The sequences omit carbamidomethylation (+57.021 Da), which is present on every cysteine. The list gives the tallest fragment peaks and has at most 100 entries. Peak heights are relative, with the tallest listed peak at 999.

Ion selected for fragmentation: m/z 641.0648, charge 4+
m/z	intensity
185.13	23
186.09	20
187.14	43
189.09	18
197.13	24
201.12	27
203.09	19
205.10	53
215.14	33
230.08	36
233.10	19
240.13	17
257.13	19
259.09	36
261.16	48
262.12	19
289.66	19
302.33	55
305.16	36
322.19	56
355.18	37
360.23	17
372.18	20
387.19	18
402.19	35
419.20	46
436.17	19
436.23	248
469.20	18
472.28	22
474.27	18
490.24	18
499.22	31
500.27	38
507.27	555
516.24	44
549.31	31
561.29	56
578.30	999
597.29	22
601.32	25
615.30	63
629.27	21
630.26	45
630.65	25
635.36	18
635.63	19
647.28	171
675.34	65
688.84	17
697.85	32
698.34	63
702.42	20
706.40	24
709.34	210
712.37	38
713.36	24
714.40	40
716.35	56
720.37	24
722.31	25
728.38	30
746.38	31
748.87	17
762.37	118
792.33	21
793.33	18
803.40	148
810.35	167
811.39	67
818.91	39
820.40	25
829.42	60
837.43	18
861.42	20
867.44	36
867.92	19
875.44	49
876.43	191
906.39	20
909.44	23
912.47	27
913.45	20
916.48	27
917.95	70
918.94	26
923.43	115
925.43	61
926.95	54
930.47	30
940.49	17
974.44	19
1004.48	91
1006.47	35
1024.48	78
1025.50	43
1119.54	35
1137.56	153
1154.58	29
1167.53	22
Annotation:
- int. AN, 186.09
- int. LT-CO, 187.14
- int. LT-H2O, 197.13
- int. MA, 203.09
- int. TM-CO, 205.10
- int. LT, 215.14
- int. DN, 230.08
- int. TM, 233.10
- int. AAN, 257.13
- int. EE, 259.09
- int. NF, 262.12
- y(5)^2+, 289.66
- y(2)-NH3, 305.16
- y(2), 322.19
- y(6)^2+, 355.18
- int. EEI, 372.18
- int. KEE, 387.19
- b(4), 402.19
- y(3)-NH3, 419.20
- y(3), 436.23
- int. TIKE, 472.28
- y(4)-NH3, 490.24
- b(5)-NH3, 499.22
- int. IKEE, 500.27
- y(4), 507.27
- b(5), 516.24
- y(5), 578.30
- b(6)-H2O, 629.27
- b(6)-NH3, 630.26
- b(6), 647.28
- b(12)-H2O^2+, 688.84
- b(12)^2+, 697.85
- y(6), 709.34
- b(13)^2+, 762.37
- b(7)-H2O, 792.33
- b(7), 810.35
- b(14)^2+, 818.91
- b(15)-NH3^2+, 867.92
- b(15)^2+, 876.43
- b(16)-H2O^2+, 917.95
- b(8), 923.43
- y(8), 925.43
- b(16)^2+, 926.95
- b(9)-H2O, 1006.47
- b(9), 1024.48
- b(10), 1137.56
- y(10), 1167.53
Best hit: KSADNMYLTIKEEIDTMAANFR (0.99)
Modified residues: none
Formula: C110H177N29O37S2
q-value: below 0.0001

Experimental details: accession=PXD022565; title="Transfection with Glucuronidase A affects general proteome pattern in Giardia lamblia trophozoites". The sample was taken from Giardia duodenalis assemblage B. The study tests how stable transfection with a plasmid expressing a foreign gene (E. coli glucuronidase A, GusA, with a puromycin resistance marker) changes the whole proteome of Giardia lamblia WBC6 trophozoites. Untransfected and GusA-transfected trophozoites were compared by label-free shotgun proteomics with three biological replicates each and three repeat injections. Sample conditions: strain: WBC6; material: trophozoites; genotype: wild type (untransfected); medium: modified TYI-S-33. The digest was prepared with trypsin. Spectra were recorded on Q Exactive HF using HCD fragmentation.